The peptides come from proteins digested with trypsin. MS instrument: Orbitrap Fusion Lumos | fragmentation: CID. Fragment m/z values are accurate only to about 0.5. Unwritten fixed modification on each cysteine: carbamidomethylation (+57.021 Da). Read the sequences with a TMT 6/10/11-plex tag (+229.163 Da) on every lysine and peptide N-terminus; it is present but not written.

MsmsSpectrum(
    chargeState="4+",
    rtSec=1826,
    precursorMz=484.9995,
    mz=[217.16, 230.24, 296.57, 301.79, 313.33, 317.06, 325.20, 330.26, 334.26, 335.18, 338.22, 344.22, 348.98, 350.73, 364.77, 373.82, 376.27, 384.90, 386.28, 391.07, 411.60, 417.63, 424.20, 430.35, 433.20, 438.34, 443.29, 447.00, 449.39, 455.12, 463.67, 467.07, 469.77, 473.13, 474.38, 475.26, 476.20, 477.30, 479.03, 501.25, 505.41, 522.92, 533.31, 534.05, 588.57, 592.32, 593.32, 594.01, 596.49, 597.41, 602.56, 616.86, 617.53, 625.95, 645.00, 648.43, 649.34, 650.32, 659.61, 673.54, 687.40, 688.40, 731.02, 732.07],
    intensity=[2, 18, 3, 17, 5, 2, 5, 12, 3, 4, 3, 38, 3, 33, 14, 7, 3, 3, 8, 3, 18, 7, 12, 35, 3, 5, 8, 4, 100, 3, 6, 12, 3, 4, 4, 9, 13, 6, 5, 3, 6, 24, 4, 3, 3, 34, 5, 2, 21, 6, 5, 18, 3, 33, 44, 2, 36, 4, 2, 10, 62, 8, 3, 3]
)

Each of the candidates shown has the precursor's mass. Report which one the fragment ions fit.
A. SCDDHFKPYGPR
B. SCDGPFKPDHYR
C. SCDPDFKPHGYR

B
b and y ions that find a matching peak: 8 for A, 21 for B and 9 for C.

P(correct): 0.99
Fragment annotation: {"449.39": "a2 or y9^3", "687.40": "y5", "645.00": "y8^2", "344.22": "y5^2", "649.34": "b4", "430.35": "y8^3", "592.32": "b3", "625.95": "b7^2", "522.92": "y6^2", "596.49": "y7^2", "616.86": "b7-18^2", "673.54": "y9^2", "475.26": "y3", "688.40": "y5 13C", "593.32": "b3 13C", "650.32": "b4 13C", "338.22": "y2"}